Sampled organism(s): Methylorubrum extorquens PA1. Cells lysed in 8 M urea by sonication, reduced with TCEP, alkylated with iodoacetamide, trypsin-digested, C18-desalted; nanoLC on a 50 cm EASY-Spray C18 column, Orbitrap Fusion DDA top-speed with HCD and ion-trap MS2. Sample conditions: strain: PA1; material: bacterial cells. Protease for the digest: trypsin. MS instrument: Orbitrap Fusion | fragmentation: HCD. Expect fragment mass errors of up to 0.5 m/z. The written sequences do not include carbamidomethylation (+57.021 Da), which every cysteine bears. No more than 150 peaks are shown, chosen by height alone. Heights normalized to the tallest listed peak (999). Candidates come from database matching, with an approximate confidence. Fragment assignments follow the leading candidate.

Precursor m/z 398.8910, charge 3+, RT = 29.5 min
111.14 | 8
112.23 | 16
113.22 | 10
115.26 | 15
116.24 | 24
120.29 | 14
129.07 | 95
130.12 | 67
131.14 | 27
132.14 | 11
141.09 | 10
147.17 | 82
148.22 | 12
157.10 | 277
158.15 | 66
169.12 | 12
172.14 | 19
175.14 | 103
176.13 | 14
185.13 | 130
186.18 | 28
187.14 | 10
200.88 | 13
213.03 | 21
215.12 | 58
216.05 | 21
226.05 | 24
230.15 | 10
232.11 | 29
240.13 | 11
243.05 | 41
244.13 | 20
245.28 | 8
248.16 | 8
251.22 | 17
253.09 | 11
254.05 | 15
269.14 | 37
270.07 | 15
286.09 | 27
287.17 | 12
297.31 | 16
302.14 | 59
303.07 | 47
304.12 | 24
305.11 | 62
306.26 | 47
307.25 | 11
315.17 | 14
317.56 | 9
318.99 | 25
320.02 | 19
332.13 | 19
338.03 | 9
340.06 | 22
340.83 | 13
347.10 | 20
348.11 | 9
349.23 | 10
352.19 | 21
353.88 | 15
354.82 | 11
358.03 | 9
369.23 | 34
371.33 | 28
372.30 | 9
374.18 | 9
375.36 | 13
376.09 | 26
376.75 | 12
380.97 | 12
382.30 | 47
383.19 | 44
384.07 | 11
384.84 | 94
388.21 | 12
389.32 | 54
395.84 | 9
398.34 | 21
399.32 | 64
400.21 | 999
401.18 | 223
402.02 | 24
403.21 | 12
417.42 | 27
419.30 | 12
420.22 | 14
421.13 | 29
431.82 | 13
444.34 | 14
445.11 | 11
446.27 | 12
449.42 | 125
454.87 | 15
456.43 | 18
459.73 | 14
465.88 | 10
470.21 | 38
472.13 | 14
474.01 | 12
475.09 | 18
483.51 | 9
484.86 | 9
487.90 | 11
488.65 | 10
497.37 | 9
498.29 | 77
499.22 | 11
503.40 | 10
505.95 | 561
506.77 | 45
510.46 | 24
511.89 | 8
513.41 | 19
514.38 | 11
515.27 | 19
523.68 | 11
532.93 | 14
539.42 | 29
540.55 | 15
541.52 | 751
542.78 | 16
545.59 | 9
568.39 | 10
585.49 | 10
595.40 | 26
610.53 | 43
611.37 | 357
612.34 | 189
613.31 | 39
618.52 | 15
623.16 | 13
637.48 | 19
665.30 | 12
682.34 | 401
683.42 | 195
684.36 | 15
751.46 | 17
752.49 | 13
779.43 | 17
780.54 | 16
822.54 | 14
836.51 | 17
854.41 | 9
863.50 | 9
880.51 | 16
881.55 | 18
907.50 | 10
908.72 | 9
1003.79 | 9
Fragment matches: 157.10 [a2 or y1-H2O], 175.14 [y1], 185.13 [b2], 232.11 [y2], 384.84 [y7++], 449.42 [y8++], 498.29 [y5-NH3], 499.22 [y5-NH3 M+1], 505.95 [y9++], 515.27 [y5], 541.52 [y10++]
Match: IALERPDPAGR
Assignment confidence: 0.99
Alternatives: none found
Monoisotopic mass: 1193.6517 Da; Share of listed intensity explained: 30%; Backbone bonds with an ion: 7 of 10; Measured neutral mass: 1193.651 Da; Residues whose order the peaks leave open: R5-P6, D7-A9